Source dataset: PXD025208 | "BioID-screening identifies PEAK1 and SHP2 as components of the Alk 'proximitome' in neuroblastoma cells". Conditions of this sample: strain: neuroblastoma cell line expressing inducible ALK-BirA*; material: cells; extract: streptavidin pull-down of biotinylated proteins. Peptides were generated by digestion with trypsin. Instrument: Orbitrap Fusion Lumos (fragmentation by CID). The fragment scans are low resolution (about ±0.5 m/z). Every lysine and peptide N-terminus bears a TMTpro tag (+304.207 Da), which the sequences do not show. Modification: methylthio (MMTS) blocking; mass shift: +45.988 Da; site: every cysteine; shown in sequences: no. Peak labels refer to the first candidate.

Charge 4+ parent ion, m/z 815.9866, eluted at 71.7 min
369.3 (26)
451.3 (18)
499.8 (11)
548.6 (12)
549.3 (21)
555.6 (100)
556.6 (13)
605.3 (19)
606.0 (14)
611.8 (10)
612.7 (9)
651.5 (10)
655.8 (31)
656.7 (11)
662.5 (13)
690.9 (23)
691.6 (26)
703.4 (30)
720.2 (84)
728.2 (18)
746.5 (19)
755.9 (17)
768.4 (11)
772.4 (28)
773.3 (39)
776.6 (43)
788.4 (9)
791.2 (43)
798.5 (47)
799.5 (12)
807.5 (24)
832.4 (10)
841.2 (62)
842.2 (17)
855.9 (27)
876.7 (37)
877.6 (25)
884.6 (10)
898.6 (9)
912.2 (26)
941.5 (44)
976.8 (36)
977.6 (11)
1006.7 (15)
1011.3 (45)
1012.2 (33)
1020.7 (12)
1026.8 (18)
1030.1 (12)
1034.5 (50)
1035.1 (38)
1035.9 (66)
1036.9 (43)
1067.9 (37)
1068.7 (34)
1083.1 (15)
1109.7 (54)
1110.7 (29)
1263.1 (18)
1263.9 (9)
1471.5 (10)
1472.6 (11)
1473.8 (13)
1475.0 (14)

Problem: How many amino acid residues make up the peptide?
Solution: It contains 18 residues.

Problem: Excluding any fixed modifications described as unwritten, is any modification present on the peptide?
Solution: No, none.

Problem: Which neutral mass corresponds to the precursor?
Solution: The value is 3259.917 Da, the product of (m/z − 1.00728) and 4.

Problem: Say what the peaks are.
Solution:
y1 451.3
y4 1109.7
y4^2+ 555.6
y9^2+ 791.2
y10^2+ 855.9
y11^2+ 912.2
y13^2+ 1026.8
y14^2+ 1083.1
y17^2+ 1263.1
b1^2+ 369.3
b6^2+ 662.5
b7^2+ 720.2
b8^2+ 776.6
b9^2+ 841.2
b10^2+ 876.7
b11^2+ 941.5
b12^2+ 976.8
y4 isotope 1110.7

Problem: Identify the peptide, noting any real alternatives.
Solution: KPYVLNDLEAEASLPEKK
Chance of being right: 99%

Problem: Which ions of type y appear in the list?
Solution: y1, y4, y9, y10, y11, y13, y14 and y17.

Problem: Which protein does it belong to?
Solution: Nucleolar protein 16 (NOP16, Q9Y3C1), residues 90 to 107.

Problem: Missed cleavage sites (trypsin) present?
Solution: Missed sites: 1, after K17.

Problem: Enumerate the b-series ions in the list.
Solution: b1, b6, b7, b8, b9, b10, b11 and b12.